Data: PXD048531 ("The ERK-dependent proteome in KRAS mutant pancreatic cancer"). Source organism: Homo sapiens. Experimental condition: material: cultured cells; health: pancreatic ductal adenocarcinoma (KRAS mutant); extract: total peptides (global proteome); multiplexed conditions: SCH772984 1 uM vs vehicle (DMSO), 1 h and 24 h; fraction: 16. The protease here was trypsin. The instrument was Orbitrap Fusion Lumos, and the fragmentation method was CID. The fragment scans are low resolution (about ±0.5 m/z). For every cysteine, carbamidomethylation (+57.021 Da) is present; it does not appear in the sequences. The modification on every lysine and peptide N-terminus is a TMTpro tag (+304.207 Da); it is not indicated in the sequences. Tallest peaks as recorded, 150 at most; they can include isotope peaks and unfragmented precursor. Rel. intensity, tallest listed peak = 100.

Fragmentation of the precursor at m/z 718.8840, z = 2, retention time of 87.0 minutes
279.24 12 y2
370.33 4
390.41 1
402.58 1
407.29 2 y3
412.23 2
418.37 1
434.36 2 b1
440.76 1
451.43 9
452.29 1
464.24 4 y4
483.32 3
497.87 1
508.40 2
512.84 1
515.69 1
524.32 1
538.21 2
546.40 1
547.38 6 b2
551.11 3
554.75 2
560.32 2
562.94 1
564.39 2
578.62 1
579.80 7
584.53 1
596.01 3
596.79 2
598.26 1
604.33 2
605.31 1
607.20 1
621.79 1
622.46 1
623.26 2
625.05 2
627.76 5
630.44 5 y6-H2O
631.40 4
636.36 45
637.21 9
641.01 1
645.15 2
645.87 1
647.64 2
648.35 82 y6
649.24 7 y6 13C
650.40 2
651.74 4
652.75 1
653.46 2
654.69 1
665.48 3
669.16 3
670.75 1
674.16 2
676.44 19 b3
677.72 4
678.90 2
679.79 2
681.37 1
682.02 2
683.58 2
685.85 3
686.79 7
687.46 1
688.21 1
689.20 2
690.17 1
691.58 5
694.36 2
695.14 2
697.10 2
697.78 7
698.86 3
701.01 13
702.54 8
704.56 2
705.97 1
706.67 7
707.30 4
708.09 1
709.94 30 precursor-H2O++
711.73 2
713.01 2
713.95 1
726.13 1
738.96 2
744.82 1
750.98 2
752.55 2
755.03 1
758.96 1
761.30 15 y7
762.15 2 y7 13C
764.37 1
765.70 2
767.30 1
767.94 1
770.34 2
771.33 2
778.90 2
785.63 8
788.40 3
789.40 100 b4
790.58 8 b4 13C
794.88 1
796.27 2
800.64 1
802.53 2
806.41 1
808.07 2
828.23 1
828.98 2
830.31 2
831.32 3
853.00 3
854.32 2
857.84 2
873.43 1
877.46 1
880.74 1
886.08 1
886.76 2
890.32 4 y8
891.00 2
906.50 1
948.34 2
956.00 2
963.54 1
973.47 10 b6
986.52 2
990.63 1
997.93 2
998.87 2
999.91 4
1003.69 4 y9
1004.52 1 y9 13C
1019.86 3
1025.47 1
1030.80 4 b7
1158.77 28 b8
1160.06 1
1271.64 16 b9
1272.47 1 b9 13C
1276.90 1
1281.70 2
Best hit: EIELPSGQLM[+15.9949]
Probability: 99%
Calculated mass: 1435.7553 Da
Precursor error: -1.3 ppm
Share of listed intensity explained: 51%
Cleavages seen: 8 of 9
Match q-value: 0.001
Peptide ends: one end was not made by the enzyme
Stretches of unproven order: P5-S6